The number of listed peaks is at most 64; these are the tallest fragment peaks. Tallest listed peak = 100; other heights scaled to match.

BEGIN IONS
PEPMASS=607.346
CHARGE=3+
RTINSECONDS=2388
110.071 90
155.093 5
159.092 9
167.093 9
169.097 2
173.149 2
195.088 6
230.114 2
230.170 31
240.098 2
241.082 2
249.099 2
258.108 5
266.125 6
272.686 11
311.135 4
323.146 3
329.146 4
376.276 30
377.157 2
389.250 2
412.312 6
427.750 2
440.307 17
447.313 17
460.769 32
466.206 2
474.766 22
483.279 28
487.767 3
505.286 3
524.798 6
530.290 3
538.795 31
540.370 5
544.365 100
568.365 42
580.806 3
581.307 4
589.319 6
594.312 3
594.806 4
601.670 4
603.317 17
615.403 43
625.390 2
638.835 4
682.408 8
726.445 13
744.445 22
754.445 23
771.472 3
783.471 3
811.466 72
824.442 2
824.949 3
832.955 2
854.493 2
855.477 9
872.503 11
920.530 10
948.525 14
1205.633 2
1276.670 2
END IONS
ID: [TMT6plex]-PIQWGHQEAPAK[TMT6plex], almost certain, 99%
PTMs: a TMT 6/10/11-plex tag on the N-terminus and a TMT 6/10/11-plex tag on K12
Formula: C78[13C]8H132N20[15N]2O21
Share of listed intensity explained: 86%
Protein match: Acyl-coenzyme A synthetase ACSM2, mitochondrial (Acsm2, Q8K0L3)
Protein positions: 32-43
Neutral mass: 1819.016 Da
Termini: one end was not made by the enzyme
Residues the ladder does not order: P1-I2
Fragment assignments: 544.37 is y3; 110.07 is immonium H; 811.47 is b5; 615.40 is y4; 568.37 is b3; 230.17 is whole tag; 538.80 is b7²⁺; 376.28 is y1; 754.45 is b4; 744.45 is y5; 474.77 is b6²⁺; 447.31 is y2; 603.32 is b8²⁺; 440.31 is b2; 948.53 is b6; 726.45 is a4; 272.69 is y3²⁺; 872.50 is y6; 920.53 is a6; 855.48 is y6-NH3; 167.09 is int(GH-CO); 159.09 is immonium W; 412.31 is a2; 266.13 is int(HQ); 195.09 is int(GH); 258.11 is int(QE); 540.37 is a3; 638.84 is b9²⁺; 594.81 is b8-NH3²⁺; 601.67 is parent-NH3³⁺; 311.14 is int(QEA-H2O); 329.15 is int(QEA); 505.29 is y7²⁺; 783.47 is a5; 323.15 is int(GHQ); 594.31 is b8-H2O²⁺; 427.75 is y6-H2O²⁺; 169.10 is int(AP); 854.49 is y6-H2O; 240.10 is int(QE-H2O); 466.21 is int(HQEA); 1276.67 is b9; 1205.63 is b8; 230.11 is int(QE-CO)

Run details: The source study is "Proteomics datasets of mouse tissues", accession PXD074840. The sample material stems from Mus musculus. Sample details: strain: C57BL/6N; sex: male and female mixed in TMT set. Protein cleavage by trypsin. Acquisition: HCD on Orbitrap Exploris 240.